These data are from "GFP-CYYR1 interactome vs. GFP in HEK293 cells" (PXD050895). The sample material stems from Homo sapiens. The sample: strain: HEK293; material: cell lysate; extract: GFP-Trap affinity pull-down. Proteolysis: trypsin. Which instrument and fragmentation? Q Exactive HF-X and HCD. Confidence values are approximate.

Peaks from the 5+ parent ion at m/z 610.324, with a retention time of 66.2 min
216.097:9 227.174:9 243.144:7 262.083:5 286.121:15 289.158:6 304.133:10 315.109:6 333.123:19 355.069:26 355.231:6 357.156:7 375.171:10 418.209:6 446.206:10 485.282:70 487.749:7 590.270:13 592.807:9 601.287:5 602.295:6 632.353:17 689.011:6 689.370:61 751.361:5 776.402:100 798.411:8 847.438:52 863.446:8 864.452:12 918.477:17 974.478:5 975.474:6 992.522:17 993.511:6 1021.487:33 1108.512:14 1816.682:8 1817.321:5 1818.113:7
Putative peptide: ISQMPVILTPLHFDRDPLQKQPSCQR (60%)
Measured neutral mass: 3046.584 Da
What each peak is: 487.749 is y8++ | 590.270 is y5 | 592.807 is y10++ | 689.011 is y17+++ | 863.446 is y22+++ | 974.478 is y8 | 975.474 is y16-H2O++